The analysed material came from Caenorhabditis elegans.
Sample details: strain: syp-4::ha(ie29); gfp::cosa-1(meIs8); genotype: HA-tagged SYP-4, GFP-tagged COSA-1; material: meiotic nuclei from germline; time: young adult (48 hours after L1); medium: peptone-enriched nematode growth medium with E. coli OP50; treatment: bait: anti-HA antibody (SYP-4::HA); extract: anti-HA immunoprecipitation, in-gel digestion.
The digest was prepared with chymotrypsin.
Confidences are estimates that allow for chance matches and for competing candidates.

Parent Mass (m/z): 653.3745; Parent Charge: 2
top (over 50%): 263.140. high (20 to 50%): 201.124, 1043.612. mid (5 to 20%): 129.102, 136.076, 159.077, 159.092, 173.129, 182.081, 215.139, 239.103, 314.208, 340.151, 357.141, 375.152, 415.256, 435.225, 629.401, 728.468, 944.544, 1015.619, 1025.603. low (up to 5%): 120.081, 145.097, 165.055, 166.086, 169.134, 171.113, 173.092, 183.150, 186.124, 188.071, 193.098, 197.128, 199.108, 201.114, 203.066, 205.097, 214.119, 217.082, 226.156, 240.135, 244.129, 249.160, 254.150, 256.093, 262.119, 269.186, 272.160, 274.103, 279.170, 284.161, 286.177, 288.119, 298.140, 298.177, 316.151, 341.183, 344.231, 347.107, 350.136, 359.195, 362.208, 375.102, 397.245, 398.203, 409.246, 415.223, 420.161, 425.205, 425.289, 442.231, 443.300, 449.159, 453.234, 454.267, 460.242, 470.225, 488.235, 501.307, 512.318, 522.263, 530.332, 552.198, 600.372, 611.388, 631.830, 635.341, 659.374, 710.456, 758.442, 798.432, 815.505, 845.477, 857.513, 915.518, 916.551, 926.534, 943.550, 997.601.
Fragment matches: 166.09: y1 +F | 263.14: y2 +P | 362.21: y3 +V | 344.23: b3 +KSK | 443.30: b4 +V | 530.33: b5 +S | 629.40: b6 +V | 728.47: b7 +V | 815.51: b8 +S | 944.54: b9 +E | 1043.61: b10 +V | 199.11: b2-17 | 425.29: b4-18 | 512.32: b5-18 | 611.39: b6-18 | 710.46: b7-18 | 926.53: b9-18 | 1025.60: b10-18 | 916.55: a9 | 1015.62: a10 | 286.18: internal VSV | 298.14: internal VSE-18 | 316.15: internal VSE | 415.22: internal VVSE | 120.08: immonium F
Match: KSKVSVVSEVPF (near certain)
Modifications: none
Molecular formula: C60H100N14O18
Calculated monoisotopic mass: 1304.7340 Da
Precursor error: +0.3 ppm
Bond coverage: 9 of 11
Organism: Caenorhabditis elegans
Order not shown by the fragments: K1-K3